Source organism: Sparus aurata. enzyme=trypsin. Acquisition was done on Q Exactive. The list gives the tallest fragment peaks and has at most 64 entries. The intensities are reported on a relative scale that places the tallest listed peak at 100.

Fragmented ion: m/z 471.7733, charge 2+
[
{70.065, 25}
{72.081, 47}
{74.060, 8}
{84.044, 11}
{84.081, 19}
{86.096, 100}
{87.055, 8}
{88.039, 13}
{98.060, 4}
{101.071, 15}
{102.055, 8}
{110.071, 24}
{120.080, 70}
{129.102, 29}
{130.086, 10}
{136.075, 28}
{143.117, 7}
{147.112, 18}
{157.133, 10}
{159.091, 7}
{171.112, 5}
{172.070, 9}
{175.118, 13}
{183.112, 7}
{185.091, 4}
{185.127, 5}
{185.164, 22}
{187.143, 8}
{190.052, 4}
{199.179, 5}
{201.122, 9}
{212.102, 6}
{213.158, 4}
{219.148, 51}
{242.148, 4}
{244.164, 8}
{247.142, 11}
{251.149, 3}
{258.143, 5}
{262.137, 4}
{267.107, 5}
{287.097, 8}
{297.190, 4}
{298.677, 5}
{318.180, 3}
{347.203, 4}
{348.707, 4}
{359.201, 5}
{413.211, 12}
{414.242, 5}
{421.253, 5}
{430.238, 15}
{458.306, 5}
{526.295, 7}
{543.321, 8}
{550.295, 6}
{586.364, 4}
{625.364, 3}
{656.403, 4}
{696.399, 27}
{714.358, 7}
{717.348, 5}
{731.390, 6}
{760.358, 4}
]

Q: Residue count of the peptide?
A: Peptide length = 8 residues.

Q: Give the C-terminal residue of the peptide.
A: K, lysine.

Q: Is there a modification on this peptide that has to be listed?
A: No modifications to list.

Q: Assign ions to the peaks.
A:
- y1, 147.112
- y3, 413.211
- y4, 526.295
- y5, 625.364
- y6, 696.399
- y6++, 348.707
- b2, 247.142
- b3, 318.180
- y1-H2O, 129.102
- y1-NH3, 130.086
- y2-H2O, 258.143
- a2, 219.148
- VA-CO internal, 143.117
- VA internal, 171.112
- VL-CO internal, 185.164
- VL internal, 213.158
- LH internal, 251.149
- HE internal, 267.107
- AVLH internal, 421.253
- immonium V, 72.081
- immonium E-H2O, 84.044
- immonium K-NH3, 84.081
- immonium L/I, 86.096
- immonium E, 102.055
- immonium H, 110.071
- immonium F, 120.080

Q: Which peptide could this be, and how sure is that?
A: FVAVLHEK
Confidence in the match: near certain, 99%

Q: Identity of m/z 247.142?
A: Ion b2 is the peak at m/z 247.142: the first 2 residues (FV), charge 1+.

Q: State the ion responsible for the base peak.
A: The peak at m/z 86.096 belongs to immonium L/I, i.e. the immonium ion of leucine or isoleucine.

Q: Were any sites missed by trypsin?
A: Missed cleavages: none.